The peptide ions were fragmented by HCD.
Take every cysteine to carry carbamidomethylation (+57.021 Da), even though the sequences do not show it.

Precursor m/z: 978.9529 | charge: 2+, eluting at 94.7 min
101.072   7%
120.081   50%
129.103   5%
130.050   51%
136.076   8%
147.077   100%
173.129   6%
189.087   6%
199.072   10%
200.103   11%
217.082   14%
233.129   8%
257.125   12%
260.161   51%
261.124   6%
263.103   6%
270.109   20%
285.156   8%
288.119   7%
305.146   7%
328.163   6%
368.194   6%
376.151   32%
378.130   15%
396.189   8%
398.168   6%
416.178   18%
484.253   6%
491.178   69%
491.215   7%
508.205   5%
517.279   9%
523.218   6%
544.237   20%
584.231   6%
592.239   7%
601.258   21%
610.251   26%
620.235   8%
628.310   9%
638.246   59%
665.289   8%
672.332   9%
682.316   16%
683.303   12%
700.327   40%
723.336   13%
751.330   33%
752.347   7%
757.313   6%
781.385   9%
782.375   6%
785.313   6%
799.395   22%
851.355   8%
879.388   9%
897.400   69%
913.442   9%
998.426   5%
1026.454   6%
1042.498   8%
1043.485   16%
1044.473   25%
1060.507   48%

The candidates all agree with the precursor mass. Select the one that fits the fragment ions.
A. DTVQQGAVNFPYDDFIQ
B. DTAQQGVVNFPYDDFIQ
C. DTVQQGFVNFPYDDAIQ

Option: B; peptide: DTAQQGVVNFPYDDFIQ.

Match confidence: 0.99
Marked peaks:
* 147.077 = y_1 +Q
* 260.161 = y_2 +I
* 897.400 = y_7
* 1044.473 = y_8 +F
* 217.082 = b_2 +DT
* 288.119 = b_3 +A
* 416.178 = b_4 +Q
* 544.237 = b_5 +Q
* 601.258 = b_6 +G
* 700.327 = b_7 +V
* 799.395 = b_8 +V
* 913.442 = b_9 +N
* 1060.507 = b_10 +F
* 130.050 = y_1-17
* 879.388 = y_7-18
* 1026.454 = y_8-18
* 199.072 = b_2-18
* 270.109 = b_3-18
* 398.168 = b_4-18
* 584.231 = b_6-17
* 682.316 = b_7-18
* 683.303 = b_7-17
* 781.385 = b_8-18
* 782.375 = b_8-17
* 1042.498 = b_10-18
* 1043.485 = b_10-17
* 189.087 = a_2
* 672.332 = a_7
* 200.103 = AQ internal
* 233.129 = PY-28 internal
* 257.125 = QQ internal
* 261.124 = PY internal
* 263.103 = DF internal
* 285.156 = QGV internal
* 328.163 = AQQ internal
* 376.151 = PYD internal
* 378.130 = DDF internal
* 491.178 = PYDD internal
* 491.215 = DDFI internal
* 523.218 = FPYD internal
* 638.246 = PYDDF internal
* 751.330 = PYDDFI internal
* 101.072 = imm(Q)
* 120.081 = imm(F)
* 136.076 = imm(Y)